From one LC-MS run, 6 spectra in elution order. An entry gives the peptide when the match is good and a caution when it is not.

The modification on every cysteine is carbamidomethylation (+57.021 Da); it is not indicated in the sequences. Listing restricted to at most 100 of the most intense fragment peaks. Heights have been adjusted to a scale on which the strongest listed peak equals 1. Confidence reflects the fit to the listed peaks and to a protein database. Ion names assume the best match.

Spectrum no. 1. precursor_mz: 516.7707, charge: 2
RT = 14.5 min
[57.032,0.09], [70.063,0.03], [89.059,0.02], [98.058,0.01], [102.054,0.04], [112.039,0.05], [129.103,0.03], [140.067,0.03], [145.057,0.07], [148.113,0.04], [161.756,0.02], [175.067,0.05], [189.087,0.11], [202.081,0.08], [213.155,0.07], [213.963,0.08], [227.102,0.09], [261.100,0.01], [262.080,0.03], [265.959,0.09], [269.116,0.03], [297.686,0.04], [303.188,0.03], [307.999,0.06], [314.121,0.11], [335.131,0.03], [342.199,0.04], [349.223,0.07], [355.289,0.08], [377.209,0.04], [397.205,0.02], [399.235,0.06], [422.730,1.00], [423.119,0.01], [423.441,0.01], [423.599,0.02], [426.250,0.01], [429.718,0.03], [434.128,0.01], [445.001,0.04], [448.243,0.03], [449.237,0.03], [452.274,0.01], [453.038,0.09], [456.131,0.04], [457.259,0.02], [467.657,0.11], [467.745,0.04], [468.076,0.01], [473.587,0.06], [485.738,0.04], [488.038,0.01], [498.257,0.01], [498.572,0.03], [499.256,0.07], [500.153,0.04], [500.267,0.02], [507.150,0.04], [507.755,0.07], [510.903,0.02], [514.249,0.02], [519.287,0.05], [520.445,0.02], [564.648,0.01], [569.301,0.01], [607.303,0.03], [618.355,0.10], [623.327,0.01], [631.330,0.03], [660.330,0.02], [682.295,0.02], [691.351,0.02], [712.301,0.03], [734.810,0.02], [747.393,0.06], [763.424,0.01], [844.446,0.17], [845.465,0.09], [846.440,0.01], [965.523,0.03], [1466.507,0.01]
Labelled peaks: y(3) (377.209), y(4) (448.243), y(5) (519.287), y(6) (618.355), y(7) (747.393), y(8) (844.446), y(8)^2 (422.730), b(2) (189.087), b(5) (514.249), precursor-18^2 (507.755), internal PEVA (397.205), Imm-P (70.063), Imm-E (102.054)
Best candidate: TSPEVAATTR [99%]
Monoisotopic mass: 1031.5247 Da
Source protein: Triosephosphate isomerase, cytosolic (L484_010743, W9S728)

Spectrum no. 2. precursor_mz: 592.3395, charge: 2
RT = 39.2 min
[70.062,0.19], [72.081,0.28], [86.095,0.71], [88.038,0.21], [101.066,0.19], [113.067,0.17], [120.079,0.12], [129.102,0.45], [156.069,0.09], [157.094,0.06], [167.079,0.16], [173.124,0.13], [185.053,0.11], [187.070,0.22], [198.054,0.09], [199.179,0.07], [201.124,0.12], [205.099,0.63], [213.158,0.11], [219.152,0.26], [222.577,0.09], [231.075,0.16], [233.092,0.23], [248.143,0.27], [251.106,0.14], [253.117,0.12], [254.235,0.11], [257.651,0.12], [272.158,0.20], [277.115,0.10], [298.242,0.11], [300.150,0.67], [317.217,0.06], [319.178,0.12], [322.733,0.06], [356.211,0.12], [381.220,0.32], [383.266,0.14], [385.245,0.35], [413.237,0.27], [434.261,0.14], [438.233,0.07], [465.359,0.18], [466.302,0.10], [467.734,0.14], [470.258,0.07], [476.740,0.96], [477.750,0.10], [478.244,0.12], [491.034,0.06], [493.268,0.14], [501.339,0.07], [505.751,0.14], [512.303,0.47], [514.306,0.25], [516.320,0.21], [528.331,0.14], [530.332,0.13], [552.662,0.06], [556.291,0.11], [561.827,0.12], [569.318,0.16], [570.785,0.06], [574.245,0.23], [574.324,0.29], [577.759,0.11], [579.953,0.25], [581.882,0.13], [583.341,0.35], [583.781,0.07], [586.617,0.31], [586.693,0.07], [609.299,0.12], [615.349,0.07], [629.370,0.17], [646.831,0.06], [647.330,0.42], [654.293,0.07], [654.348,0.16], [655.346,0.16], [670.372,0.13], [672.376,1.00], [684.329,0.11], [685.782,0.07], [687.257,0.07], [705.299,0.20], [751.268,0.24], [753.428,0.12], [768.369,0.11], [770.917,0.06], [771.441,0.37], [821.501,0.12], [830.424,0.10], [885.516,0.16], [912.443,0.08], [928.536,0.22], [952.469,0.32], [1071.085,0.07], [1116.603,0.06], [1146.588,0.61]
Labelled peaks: y(4) (514.306), y(5) (615.349), y(6) (672.376), y(7) (771.441), b(2) (187.070), b(3) (300.150), b(4) (413.237), b(5) (512.303), b(7) (670.372), y(6)-17 (655.346), y(7)-18 (753.428), a(3) (272.158), internal LLVG (383.266), Imm-V (72.081), Imm-L/I (86.095)
Best candidate: GELLVGTPAK[Carbamyl]R [90%]
Monoisotopic mass: 1182.6721 Da
Source protein: Heat shock 70 kDa protein, mitochondrial (L484_014800, W9SKK5)

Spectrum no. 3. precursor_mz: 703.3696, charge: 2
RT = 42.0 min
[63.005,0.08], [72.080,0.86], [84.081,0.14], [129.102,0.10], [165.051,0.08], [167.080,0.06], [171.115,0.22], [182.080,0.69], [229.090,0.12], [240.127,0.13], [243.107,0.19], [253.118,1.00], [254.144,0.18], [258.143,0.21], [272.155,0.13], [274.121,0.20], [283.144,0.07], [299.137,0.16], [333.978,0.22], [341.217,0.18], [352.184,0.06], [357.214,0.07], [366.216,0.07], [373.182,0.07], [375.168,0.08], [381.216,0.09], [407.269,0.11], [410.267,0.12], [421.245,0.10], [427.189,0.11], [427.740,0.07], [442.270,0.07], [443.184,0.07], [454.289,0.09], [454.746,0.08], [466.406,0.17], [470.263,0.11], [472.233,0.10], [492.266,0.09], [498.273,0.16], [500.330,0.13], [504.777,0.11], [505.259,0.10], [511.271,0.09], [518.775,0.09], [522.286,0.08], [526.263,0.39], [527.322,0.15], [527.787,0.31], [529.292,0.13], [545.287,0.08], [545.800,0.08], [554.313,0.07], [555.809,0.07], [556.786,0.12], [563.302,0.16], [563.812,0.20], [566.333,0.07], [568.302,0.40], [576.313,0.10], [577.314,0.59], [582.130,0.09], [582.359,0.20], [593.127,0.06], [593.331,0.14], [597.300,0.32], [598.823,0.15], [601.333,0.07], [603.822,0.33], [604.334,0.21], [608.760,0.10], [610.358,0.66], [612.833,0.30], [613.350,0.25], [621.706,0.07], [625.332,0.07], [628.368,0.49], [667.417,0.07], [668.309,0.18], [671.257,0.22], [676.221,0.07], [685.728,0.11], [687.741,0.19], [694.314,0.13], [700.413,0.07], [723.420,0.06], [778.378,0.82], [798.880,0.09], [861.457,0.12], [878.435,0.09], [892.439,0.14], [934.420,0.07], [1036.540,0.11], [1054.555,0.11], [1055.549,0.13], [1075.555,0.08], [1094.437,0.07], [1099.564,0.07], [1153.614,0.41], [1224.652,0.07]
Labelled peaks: y(1) (182.080), y(2) (253.118), y(3) (352.184), y(9) (778.378), b(2) (258.143), b(4) (442.270), b(5) (529.292), b(6) (628.368), b(11)^2 (492.266), b(12) (1054.555), b(12)^2 (527.787), b(13) (1153.614), b(13)^2 (577.314), b(14) (1224.652), b(14)^2 (612.833), b(6)-18 (610.358), b(10)-18^2 (454.746), b(12)-18 (1036.540), b(12)-18^2 (518.775), b(13)-18^2 (568.302), b(14)-18^2 (603.822), internal GGGA (243.107), internal PSGG (299.137), Imm-V (72.080), Imm-K-17 (84.081), b(12) 13C (1055.549)
Best candidate: EKLASVPSGGGAVAY [98%]
Monoisotopic mass: 1404.7249 Da
Source protein: 60S acidic ribosomal protein P2B (L484_009000, W9QTA2)

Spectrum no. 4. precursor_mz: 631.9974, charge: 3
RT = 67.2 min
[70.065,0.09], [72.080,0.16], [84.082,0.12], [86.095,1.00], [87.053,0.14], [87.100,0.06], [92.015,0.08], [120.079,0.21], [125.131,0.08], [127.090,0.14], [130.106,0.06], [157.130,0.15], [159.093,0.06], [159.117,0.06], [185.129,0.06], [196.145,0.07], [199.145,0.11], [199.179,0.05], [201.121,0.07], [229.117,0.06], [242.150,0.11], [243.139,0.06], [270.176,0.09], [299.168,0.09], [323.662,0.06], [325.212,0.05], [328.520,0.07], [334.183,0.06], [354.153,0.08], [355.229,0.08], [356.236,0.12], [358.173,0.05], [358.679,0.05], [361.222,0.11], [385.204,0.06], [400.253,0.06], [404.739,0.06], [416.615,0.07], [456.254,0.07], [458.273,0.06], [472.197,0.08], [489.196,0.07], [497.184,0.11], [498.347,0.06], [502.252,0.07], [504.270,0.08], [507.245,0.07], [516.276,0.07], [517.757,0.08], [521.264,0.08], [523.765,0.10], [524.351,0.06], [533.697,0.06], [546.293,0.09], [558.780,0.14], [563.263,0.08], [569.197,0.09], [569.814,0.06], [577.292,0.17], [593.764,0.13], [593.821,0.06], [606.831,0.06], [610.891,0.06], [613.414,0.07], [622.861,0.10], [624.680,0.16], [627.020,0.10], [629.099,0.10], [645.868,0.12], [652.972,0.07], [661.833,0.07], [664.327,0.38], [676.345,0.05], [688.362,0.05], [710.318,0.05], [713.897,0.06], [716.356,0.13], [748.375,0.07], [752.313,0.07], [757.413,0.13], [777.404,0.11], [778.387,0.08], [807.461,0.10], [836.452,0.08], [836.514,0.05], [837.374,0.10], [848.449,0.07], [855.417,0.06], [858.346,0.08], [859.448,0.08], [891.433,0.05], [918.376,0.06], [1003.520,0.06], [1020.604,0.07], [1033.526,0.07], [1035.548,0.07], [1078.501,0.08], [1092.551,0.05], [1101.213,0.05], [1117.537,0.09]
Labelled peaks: no assignments
Best candidate: no peptide assigned

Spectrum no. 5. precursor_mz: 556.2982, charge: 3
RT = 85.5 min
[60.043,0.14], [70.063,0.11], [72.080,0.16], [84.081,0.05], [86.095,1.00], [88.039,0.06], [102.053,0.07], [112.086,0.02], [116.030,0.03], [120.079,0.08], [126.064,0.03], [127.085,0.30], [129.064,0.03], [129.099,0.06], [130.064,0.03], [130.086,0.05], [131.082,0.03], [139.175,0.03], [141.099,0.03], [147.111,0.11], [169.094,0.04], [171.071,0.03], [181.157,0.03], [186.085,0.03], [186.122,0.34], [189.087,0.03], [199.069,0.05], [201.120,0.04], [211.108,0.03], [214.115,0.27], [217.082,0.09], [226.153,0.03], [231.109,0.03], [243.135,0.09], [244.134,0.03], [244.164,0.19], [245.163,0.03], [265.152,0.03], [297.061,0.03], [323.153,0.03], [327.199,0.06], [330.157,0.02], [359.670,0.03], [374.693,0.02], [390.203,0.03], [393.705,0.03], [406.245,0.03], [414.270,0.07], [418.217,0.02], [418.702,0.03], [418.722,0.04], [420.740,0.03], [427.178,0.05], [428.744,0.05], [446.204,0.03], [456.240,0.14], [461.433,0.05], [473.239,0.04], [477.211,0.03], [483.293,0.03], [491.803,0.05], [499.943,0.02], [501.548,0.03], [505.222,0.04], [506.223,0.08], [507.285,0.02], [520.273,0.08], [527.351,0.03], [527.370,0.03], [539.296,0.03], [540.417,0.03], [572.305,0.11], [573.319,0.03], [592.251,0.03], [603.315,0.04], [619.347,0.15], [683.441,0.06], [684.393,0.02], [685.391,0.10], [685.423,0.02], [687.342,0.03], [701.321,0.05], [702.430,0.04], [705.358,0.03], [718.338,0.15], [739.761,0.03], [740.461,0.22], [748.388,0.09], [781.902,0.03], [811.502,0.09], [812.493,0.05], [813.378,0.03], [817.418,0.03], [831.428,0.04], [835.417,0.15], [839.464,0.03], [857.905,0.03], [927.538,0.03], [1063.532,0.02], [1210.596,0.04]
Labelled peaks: y(1) (147.111), y(2) (244.164), y(4) (520.273), y(5) (619.347), b(2) (214.115), b(3) (327.199), b(4) (456.240), b(5) (603.315), b(6) (718.338), b(7) (831.428), b(10)^2 (573.319), y(1)-17 (130.086), y(2)-18 (226.153), b(6)-17 (701.321), a(2) (186.122), internal LE (243.135), internal LEF (390.203), internal VEFP (473.239), Imm-S (60.043), Imm-P (70.063), Imm-V (72.080), Imm-K-17 (84.081), Imm-L/I (86.095), Imm-D (88.039), Imm-E (102.053), Imm-F (120.079)
Best candidate: NVLEFDISKVEFPK with an M+2 precursor [90%]
Monoisotopic mass: 1663.8821 Da
Source protein: Polygalacturonase inhibitor (L484_028058, W9SID6)

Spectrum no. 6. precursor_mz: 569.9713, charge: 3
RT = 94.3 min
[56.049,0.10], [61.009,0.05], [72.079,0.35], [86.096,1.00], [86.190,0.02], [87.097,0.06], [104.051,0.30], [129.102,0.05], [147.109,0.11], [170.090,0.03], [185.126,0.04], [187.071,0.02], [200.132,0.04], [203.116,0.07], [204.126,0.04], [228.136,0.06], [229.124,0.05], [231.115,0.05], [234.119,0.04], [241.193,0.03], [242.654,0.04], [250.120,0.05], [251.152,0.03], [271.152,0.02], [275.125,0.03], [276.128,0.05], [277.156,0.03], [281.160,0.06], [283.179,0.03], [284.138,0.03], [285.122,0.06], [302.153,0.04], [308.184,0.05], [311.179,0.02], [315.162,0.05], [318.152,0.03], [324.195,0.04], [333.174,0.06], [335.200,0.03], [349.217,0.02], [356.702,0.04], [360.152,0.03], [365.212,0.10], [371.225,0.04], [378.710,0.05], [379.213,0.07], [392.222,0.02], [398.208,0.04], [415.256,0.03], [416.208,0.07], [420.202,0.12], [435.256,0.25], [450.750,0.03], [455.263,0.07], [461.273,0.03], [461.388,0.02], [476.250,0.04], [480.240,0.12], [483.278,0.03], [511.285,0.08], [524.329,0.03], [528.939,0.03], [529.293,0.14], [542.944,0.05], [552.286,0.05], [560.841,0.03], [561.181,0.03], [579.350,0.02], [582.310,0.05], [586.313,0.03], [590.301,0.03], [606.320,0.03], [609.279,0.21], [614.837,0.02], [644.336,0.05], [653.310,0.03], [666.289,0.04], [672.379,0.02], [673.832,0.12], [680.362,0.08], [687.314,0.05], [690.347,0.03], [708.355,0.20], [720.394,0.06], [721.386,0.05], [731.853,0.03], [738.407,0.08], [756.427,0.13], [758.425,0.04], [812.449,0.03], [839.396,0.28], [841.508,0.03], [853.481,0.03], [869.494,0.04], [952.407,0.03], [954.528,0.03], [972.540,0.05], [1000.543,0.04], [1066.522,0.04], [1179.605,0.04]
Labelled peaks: no assignments
Best candidate: no confident match

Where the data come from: The biological material was derived from Morus alba. Lyophilized cells washed, phenol protein extraction, methanol/ammonium acetate precipitation, trypsin digestion, C18 cleanup; Agilent 1290 UHPLC with AdvanceBio Peptide mapping column, 3-40% ACN gradient, 6550 iFunnel Q-TOF, Auto MS/MS top 20, label-free. Sample details: material: suspension culture cells; extract: total protein, phenol extraction, tryptic digest. The enzyme used for digestion was trypsin. The instrument in this experiment was 6550 iFunnel Q-TOF LC/MS; ions were fragmented by CID.